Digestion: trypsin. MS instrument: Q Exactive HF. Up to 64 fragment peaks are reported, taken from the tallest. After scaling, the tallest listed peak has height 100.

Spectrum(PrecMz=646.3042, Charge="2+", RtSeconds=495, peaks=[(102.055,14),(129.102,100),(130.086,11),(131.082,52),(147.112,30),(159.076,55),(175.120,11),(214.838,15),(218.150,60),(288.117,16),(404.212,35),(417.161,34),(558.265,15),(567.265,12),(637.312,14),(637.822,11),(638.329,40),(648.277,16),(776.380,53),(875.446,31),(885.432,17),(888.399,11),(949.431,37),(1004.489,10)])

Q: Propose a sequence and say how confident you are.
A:
* SAEEVKEN[+0.9840]GEAK (near certain)

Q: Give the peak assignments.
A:
129.10 y1-H2O
218.15 y2
159.08 b2
776.38 y7
131.08 a2
404.21 y4
417.16 b4
875.45 y8
147.11 y1
288.12 b3
648.28 y6
558.27 y10-H2O++
102.06 immonium E
567.27 y10++
888.40 b8
130.09 y1-NH3
1004.49 y9